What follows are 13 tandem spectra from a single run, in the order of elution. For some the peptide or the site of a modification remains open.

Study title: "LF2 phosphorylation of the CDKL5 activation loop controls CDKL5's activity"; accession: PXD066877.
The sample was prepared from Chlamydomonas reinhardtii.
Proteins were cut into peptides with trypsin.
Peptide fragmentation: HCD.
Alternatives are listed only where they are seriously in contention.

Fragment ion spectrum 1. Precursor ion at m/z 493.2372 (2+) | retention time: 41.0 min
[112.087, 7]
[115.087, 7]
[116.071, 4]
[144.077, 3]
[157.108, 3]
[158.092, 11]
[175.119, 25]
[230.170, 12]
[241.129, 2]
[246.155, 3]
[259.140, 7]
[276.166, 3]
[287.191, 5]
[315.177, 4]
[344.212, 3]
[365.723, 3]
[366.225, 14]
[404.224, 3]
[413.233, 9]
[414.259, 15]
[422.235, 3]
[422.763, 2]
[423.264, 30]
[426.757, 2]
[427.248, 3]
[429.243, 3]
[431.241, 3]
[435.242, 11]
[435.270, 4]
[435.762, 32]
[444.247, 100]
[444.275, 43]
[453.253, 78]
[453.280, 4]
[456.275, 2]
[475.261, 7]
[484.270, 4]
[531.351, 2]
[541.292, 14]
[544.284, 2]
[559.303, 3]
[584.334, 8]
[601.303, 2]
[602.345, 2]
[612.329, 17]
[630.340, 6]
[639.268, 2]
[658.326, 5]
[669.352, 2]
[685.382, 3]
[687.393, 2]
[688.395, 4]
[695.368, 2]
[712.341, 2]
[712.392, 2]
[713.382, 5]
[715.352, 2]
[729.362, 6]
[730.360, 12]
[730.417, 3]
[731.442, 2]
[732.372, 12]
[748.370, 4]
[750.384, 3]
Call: [TMT6plex]-GGS[Phospho]AGATR
Reliability: 99%
Protein: Uncharacterized protein (CHLRE_16g682850v5, A0A2K3CUY1)
Protein's organism: Chlamydomonas reinhardtii
Measured neutral mass: 984.460 Da
Order taken from the database: none
Peak labels:
ion	m/z
imm. R-17	112.09
y1-18	157.11
y1-17	158.09
y1	175.12
tag ion	230.17
y2-17	259.14
y2	276.17
b1	287.19
b2	344.21
y4	404.22
b3-98	413.23
parent-98^2+	444.25
y5	475.26
b4-98	484.27
b5-98	541.29
y6-98	544.28
y7-98	601.30
b6-98	612.33
b5	639.27
b7-98	713.38

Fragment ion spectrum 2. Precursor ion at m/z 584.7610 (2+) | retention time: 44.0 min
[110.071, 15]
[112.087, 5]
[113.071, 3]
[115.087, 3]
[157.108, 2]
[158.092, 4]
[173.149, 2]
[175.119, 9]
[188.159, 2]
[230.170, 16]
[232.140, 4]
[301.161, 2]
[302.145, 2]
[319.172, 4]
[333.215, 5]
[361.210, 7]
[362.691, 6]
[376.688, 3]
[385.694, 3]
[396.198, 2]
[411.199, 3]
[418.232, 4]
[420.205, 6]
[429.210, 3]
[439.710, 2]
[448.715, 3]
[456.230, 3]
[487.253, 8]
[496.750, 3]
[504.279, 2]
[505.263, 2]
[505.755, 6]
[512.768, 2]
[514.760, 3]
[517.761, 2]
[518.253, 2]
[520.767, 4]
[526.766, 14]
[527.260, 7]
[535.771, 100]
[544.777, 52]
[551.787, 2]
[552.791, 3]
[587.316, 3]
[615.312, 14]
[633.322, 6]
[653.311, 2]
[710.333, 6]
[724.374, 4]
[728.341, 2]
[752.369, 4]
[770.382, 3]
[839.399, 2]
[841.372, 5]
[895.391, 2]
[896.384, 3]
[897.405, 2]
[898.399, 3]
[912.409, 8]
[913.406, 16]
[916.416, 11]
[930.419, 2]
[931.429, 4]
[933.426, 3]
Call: [TMT6plex]-MGS[Phospho]QHSGR
Reliability: 70%
Other contenders: [TMT6plex]-MGSQHS[Phospho]GR 30%
Protein: Flagellar associated protein (CHLRE_12g536600v5, A0A2K3D574)
Protein's organism: Chlamydomonas reinhardtii
Measured neutral mass: 1167.507 Da
Peak labels for the first candidate:
ion	m/z
imm. H	110.07
imm. R-17	112.09
y1-18	157.11
y1-17	158.09
y1	175.12
tag ion	230.17
y2	232.14
y3-18	301.16
y3-17	302.15
y3	319.17
a1	333.22
b1	361.21
b5-98^2+	376.69
b2	418.23
b6-98^2+	420.21
b7-98^2+	448.72
y4	456.23
b3-98	487.25
parent-98^2+	535.77
b4-98	615.31
y6-98	653.31
y7-98	710.33
b5-98	752.37
b6-98	839.40

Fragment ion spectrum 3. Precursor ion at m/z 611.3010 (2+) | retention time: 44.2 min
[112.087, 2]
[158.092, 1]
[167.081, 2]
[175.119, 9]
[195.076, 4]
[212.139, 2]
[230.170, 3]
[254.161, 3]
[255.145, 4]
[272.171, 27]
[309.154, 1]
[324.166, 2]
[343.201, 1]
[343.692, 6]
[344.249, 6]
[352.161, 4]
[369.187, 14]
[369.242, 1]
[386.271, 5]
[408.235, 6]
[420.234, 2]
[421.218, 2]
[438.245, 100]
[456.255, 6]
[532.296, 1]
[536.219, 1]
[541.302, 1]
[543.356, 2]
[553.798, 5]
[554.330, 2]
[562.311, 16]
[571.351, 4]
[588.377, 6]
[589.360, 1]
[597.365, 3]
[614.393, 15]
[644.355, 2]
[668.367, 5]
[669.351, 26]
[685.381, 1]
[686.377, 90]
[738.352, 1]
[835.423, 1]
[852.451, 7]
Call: [TMT6plex]-RGGADPS[Phospho]PR
Reliability: 99%
Protein: Protein kinase domain-containing protein (CHLRE_10g434500v5, A0A2K3DA31)
Protein's organism: Chlamydomonas reinhardtii
Measured neutral mass: 1220.587 Da
Order taken from the database: G2-A4, P6-S7
Peak labels:
ion	m/z
imm. R-17	112.09
y1-17	158.09
y1	175.12
tag ion	230.17
y2-18	254.16
y2-17	255.15
y2	272.17
b5^2+	343.69
b1	386.27
y4-98	438.25
y4	536.22
a4	543.36
parent-98^2+	562.31
b4	571.35
b5-18	668.37
b5-17	669.35
b5	686.38
y8-98	738.35
b7-98	852.45

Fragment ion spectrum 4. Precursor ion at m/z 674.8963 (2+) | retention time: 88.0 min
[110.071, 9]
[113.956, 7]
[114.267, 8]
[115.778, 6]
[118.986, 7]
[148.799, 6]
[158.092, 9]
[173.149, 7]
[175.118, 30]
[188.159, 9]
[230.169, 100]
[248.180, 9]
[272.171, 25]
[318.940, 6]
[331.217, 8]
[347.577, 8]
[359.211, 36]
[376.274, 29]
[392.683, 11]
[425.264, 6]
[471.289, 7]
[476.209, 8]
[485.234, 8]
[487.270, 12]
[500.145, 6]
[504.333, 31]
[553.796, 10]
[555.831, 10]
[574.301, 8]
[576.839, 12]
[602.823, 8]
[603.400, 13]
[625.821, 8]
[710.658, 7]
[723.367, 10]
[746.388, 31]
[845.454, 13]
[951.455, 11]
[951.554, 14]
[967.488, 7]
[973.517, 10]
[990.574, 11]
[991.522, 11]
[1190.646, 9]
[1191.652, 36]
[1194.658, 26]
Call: [TMT6plex]-EQSTAVQK[TMT6plex]
Reliability: 99%
Protein: Outer dynein arm protein 1 (ODA1, A8JF70)
Protein's organism: Chlamydomonas reinhardtii
Measured neutral mass: 1347.778 Da
Order taken from the database: T4-A5
Peak labels:
ion	m/z
tag ion	230.17
a1	331.22
b1	359.21
y1	376.27
b2	487.27
y2	504.33
b3	574.30
y3	603.40
b5	746.39
b6	845.45
b7	973.52
y7	990.57

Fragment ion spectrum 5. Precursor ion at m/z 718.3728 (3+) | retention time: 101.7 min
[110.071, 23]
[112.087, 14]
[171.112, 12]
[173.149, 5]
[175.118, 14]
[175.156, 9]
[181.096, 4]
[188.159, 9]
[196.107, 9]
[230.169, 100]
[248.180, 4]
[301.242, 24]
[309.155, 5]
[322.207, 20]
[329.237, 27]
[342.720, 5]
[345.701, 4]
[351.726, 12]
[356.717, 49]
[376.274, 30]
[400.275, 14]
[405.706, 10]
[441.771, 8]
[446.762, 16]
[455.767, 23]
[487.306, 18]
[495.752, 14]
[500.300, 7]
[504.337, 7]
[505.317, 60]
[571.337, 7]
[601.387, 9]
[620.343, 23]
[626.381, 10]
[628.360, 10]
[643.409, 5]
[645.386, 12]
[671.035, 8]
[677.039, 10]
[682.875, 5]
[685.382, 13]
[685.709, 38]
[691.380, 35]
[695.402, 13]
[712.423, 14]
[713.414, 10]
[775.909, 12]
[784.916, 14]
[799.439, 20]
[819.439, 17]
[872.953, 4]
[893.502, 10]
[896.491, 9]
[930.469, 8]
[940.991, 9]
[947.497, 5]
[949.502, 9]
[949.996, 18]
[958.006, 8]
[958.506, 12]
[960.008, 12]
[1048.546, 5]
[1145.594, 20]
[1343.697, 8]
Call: [TMT6plex]-VASRS[Phospho]PTPTQQADEK[TMT6plex]
Reliability: 99%
Protein: PAS domain-containing protein (CHLRE_10g429750v5, A0A2K3D9S2)
Protein's organism: Chlamydomonas reinhardtii
Measured neutral mass: 2152.097 Da
Order taken from the database: P6-T7
Peak labels:
ion	m/z
imm. R-17	112.09
tag ion	230.17
a1	301.24
b4^2+	322.21
b1	329.24
b5-98^2+	356.72
y1	376.27
b2	400.28
b5^2+	405.71
b7-98^2+	455.77
b3	487.31
b7-18^2+	495.75
y2	505.32
y3	620.34
b4-17	626.38
b4	643.41
b11-98^2+	682.88
parent-98^3+	685.71
y4	691.38
b5-98	712.42
b13-98^2+	775.91
y12-98^2+	784.92
y5	819.44
y6-17	930.47
y6	947.50
y7	1048.55
y8	1145.59
y10	1343.70

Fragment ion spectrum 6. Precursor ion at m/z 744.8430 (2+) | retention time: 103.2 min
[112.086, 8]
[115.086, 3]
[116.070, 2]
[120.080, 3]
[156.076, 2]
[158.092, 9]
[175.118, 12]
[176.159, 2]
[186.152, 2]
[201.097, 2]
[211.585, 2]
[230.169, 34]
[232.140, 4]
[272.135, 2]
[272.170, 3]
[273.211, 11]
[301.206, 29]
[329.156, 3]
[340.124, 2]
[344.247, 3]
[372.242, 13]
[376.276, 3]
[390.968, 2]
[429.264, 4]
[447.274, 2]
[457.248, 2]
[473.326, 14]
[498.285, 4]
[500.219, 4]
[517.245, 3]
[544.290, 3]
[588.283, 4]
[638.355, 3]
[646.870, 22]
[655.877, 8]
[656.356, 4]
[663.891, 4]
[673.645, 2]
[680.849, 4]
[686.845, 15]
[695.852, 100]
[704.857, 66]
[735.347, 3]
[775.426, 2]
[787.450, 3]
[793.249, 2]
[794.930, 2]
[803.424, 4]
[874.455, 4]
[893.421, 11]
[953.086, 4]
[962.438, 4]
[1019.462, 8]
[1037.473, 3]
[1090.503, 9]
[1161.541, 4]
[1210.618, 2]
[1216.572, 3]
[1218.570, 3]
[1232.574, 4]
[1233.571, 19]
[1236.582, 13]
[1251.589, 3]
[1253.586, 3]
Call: [TMT6plex]-AAGS[Phospho]SAFAGGGGGGR
Reliability: 98%
Protein: Ion transport domain-containing protein (CHLRE_09g397142v5, A0A2K3DEN8)
Protein's organism: Chlamydomonas reinhardtii
Measured neutral mass: 1487.671 Da
Order taken from the database: S5-A6
Peak labels:
ion	m/z
imm. R-17	112.09
imm. F	120.08
y1-17	158.09
y1	175.12
tag ion	230.17
y2	232.14
y3-17	272.14
a1	273.21
b1	301.21
y4-17	329.16
a2	344.25
b2	372.24
b3	429.26
b4-98	498.29
y7-17	500.22
y7	517.25
y8	588.28
b6-98	656.36
parent-98^2+	695.85
y9	735.35
b7-98	803.42
b8-98	874.46
y11	893.42
y12-98	962.44
y13-98	1019.46
y14-98	1090.50

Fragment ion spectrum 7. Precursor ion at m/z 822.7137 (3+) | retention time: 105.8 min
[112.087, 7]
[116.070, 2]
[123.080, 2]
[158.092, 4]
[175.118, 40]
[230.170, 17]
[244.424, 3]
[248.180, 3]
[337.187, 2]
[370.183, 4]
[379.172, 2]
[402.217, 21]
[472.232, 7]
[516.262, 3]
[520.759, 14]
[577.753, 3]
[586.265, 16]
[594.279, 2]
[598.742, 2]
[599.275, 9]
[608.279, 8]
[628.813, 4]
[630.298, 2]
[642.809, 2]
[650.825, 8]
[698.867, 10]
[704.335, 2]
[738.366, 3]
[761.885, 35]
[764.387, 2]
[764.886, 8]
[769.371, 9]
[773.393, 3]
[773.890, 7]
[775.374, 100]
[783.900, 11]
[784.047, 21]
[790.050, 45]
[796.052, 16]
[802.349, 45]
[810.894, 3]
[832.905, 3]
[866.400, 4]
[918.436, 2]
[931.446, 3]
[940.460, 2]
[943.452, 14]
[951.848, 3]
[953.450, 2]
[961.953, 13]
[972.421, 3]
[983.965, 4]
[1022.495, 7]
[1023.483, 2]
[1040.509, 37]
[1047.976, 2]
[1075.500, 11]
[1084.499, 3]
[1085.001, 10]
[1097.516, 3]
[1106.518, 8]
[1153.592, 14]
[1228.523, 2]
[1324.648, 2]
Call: [TMT6plex]-GDGGGGGDTS[Phospho]SRLPPAAAGSAQDR
Reliability: 80%
Other contenders: [TMT6plex]-GDGGGGGDT[Phospho]SSRLPPAAAGSAQDR 15%
Protein: Ion transport domain-containing protein (CHLRE_09g397142v5, A0A2K3DEN8)
Protein's organism: Chlamydomonas reinhardtii
Measured neutral mass: 2465.119 Da
Peak labels for the first candidate:
ion	m/z
imm. R-17	112.09
y1-17	158.09
y1	175.12
tag ion	230.17
internal PPAA	337.19
b2	402.22
y10^2+	472.23
b4	516.26
y11^2+	520.76
b12-98^2+	608.28
b6	630.30
y14^2+	698.87
y7	704.34
y8	775.37
y16-98^2+	783.90
parent-98^3+	790.05
b8	802.35
b20-98^2+	940.46
y10	943.45
b10-98	972.42
y22-98^2+	983.97
y11-18	1022.50
y11-17	1023.48
y11	1040.51
b23-98^2+	1097.52
y12	1153.59

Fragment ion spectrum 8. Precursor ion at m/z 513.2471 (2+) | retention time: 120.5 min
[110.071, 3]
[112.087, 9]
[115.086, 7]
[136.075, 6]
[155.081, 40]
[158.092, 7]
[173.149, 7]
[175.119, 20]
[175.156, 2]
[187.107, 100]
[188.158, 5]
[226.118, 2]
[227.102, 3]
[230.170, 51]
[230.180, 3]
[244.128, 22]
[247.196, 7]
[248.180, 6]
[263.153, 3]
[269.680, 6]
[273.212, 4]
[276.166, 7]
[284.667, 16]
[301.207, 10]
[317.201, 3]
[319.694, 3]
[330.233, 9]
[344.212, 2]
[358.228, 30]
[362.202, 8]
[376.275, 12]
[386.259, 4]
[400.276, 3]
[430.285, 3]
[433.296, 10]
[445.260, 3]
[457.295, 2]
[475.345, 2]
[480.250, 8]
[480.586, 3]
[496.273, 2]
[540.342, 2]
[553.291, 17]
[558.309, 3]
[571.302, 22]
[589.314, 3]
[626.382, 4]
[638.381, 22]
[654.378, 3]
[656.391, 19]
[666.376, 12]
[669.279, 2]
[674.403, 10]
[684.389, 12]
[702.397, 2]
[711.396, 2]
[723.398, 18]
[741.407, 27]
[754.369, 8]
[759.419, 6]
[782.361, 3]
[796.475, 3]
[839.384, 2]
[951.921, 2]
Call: [TMT6plex]-QSS[Phospho]GLGPA
Reliability: 98%
Protein: riboflavin kinase (CHLRE_06g311600v5, A8IM09)
Protein's organism: Chlamydomonas reinhardtii
Measured neutral mass: 1024.480 Da
Order taken from the database: S3-G4, P7-A8
Peak labels:
ion	m/z
y2	187.11
y3-18	226.12
tag ion	230.17
y3	244.13
a1	330.23
b1	358.23
b2	445.26
b4-98	571.30
b4	669.28
b5-98	684.39
b6-98	741.41
a5	754.37
b5	782.36
b6	839.38

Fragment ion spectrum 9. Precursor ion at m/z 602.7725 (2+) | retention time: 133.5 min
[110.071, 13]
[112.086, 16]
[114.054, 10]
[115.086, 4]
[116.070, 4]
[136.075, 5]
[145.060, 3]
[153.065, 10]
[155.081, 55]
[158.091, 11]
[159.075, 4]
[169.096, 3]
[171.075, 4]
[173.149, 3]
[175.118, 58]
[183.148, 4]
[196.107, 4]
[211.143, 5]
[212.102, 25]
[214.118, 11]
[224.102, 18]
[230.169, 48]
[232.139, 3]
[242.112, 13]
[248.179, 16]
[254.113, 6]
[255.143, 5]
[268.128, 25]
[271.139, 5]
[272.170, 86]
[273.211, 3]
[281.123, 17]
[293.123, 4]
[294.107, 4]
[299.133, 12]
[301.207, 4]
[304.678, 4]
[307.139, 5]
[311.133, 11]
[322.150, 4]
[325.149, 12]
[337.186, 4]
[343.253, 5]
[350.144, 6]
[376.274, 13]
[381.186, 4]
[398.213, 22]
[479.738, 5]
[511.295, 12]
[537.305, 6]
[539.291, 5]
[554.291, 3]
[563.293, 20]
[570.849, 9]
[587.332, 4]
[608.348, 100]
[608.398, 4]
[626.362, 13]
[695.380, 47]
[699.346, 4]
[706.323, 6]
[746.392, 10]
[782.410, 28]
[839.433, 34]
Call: [Acetyl]-AGPGSSPLGS[Phospho]PR
Reliability: 99%
Protein: Flagellar associated protein (CHLRE_07g326900v5, A8IHM6)
Protein's organism: Chlamydomonas reinhardtii
Measured neutral mass: 1203.530 Da
Order taken from the database: P7-S10
Peak labels:
ion	m/z
imm. R-17	112.09
b1	114.05
internal GS	145.06
b2-18	153.07
internal GP	155.08
y1-17	158.09
b2	171.08
y1	175.12
internal PL-28	183.15
internal PL	211.14
internal GPG	212.10
internal PGS-18	224.10
internal PGS	242.11
y2-17	255.14
b3	268.13
y2	272.17
internal GPGS	299.13
y6-98^2+	304.68
b4-18	307.14
b4	325.15
y4-98	398.21
y5-98	511.30
y6-98	608.35
y7-98	695.38
y6	706.32
y8-98	782.41
y9-98	839.43

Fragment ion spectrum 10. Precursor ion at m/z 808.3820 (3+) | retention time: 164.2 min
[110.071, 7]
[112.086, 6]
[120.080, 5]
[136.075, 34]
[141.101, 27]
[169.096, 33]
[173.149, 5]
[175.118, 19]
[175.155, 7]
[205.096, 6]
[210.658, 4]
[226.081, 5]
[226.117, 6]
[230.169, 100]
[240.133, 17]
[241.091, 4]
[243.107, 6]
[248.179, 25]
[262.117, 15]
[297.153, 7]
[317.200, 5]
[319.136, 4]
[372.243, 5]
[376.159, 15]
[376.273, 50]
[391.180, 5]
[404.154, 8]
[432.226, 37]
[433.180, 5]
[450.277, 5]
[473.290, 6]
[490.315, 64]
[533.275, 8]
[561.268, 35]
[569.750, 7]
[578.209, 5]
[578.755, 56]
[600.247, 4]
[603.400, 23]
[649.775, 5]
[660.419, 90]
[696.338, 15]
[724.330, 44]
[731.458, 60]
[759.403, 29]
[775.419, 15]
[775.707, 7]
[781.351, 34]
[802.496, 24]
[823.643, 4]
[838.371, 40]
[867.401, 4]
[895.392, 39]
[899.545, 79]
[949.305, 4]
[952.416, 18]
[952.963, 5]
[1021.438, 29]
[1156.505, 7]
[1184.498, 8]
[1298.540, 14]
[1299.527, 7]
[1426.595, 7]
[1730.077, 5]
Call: [TMT6plex]-SDEYGGGGS[Phospho]YNQPAAGLNK[TMT6plex]
Reliability: 99%
Protein: Uncharacterized protein (CHLRE_05g241900v5, A0A2K3DSJ4)
Protein's organism: Chlamydomonas reinhardtii
Measured neutral mass: 2422.124 Da
Order taken from the database: S9-Q12
Peak labels:
ion	m/z
imm. Y	136.08
internal PA-28	141.10
internal PA	169.10
internal QP	226.12
tag ion	230.17
internal PAA	240.13
internal NQ	243.11
internal QPA	297.15
b1	317.20
y1	376.27
b2	432.23
y7^2+	450.28
y2-17	473.29
y2	490.32
a3	533.28
b3	561.27
y3	603.40
y4	660.42
a4	696.34
b4	724.33
y5	731.46
b5	781.35
y6	802.50
b6	838.37
a7	867.40
b7	895.39
y7	899.55
b8	952.42
b9-98	1021.44
b10-98	1184.50
b11-98	1298.54
b12-98	1426.60

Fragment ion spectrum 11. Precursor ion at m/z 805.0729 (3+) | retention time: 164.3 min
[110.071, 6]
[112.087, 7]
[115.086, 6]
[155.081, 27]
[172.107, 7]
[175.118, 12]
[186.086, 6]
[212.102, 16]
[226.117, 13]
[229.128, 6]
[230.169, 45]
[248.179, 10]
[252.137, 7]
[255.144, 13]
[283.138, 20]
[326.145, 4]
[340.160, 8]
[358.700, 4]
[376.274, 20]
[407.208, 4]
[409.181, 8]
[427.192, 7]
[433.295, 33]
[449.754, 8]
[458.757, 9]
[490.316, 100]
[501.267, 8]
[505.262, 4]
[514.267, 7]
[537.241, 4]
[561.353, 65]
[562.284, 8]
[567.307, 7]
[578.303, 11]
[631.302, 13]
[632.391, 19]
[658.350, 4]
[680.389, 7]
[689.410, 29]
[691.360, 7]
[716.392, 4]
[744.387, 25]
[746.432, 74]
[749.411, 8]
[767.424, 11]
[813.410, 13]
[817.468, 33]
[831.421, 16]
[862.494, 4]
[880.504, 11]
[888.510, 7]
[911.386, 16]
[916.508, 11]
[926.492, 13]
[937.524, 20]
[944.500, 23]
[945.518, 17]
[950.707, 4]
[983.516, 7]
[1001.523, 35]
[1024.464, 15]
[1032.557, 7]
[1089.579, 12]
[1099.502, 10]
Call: [TMT6plex]-GM[Oxidation]AGS[Phospho]LSLGPGAGSGAAGGAAGGK[TMT6plex]
Reliability: 98%
Protein: Ion transport domain-containing protein (CHLRE_09g397142v5, A0A2K3DEN8)
Protein's organism: Chlamydomonas reinhardtii
Measured neutral mass: 2412.197 Da
Order taken from the database: G1-A3, S5-G9, P10-A12
Peak labels:
ion	m/z
internal GP	155.08
internal GAG	186.09
internal GPG	212.10
internal PGA	226.12
tag ion	230.17
internal GPGA	283.14
y1	376.27
internal PGAGSG	427.19
y2	433.30
y3	490.32
b3	505.26
y4	561.35
b4	562.28
b5-98	631.30
y5	632.39
y6	689.41
b6-98	744.39
y7	746.43
y8	817.47
b7-98	831.42
y9	888.51
b7-18	911.39
b8-98	944.50
y10	945.52
b9-98	1001.52
b8-18	1024.46
y11	1032.56
y12	1089.58
b9	1099.50

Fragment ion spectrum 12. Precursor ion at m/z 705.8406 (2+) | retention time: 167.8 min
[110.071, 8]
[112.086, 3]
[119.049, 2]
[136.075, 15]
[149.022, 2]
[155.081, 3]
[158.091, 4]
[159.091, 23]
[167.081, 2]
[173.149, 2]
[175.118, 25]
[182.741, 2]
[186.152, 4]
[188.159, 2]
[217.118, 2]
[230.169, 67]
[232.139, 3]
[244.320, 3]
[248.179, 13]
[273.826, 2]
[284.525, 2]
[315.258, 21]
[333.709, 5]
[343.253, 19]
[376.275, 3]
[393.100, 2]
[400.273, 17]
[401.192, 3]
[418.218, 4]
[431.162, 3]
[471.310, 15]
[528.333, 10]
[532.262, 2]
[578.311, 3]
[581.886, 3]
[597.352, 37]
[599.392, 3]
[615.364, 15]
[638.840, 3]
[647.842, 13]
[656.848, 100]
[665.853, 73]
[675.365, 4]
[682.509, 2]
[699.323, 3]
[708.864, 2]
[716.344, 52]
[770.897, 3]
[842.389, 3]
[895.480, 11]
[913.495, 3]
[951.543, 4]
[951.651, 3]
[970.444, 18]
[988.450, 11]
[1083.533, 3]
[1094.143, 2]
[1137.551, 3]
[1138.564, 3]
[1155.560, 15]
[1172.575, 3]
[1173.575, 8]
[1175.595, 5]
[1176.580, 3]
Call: [TMT6plex]-LGAGS[Phospho]PSNWGR
Reliability: 98%
Protein: Ion transport domain-containing protein (CHLRE_10g444850v5, A0A2K3DAR0)
Protein's organism: Chlamydomonas reinhardtii
Measured neutral mass: 1409.667 Da
Order taken from the database: P6-S7
Peak labels:
ion	m/z
imm. R-17	112.09
y1-17	158.09
imm. W	159.09
y1	175.12
tag ion	230.17
y2	232.14
a1	315.26
b1	343.25
b2	400.27
y3-17	401.19
y3	418.22
b3	471.31
b4	528.33
y4	532.26
b5-98	597.35
parent-98^2+	656.85
y6-17	699.32
y6	716.34
y8-98	842.39
b8-98	895.48
y10-98	970.44

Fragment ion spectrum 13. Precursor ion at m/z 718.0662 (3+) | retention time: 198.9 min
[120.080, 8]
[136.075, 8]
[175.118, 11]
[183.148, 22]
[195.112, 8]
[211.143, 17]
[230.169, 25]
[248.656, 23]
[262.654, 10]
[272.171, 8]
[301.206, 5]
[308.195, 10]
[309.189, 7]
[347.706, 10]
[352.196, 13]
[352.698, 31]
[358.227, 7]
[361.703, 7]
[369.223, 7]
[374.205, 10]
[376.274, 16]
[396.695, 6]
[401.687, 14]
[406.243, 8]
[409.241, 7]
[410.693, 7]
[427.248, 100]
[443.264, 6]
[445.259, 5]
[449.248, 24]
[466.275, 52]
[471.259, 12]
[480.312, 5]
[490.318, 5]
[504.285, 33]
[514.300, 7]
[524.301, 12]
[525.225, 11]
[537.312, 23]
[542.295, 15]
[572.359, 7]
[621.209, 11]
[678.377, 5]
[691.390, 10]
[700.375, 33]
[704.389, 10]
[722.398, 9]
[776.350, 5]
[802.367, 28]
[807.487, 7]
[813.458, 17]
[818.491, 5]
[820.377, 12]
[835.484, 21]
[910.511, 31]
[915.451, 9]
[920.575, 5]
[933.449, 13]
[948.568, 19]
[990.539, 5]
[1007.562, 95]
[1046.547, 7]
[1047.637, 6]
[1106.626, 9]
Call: [TMT6plex]-AGS[Phospho]PPTLLVPPLYAPPPR
Reliability: 99%
Protein: HotDog ACOT-type domain-containing protein (CHLRE_03g148450v5, A0A2K3DVI7)
Protein's organism: Chlamydomonas reinhardtii
Measured neutral mass: 2151.177 Da
Order taken from the database: P4-T6
Peak labels:
ion	m/z
imm. Y	136.08
y1	175.12
internal PL-28	183.15
internal PP	195.11
internal PL	211.14
tag ion	230.17
y2	272.17
b1	301.21
internal PPL	308.20
y3-17	352.20
b2	358.23
y3	369.22
internal PLY	374.21
internal PPTL	409.24
b3-98	427.25
y4-17	449.25
y4	466.28
internal PPLY	471.26
y9^2+	504.29
b4-98	524.30
b3	525.23
y5	537.31
internal PPLYA	542.30
y6	700.38
b6-98	722.40
b6-18	802.37
y7	813.46
b6	820.38
b7-98	835.48
y8	910.51
b7-18	915.45
b8-98	948.57
y9-17	990.54
y9	1007.56
b8	1046.55
b9-98	1047.64
y10	1106.63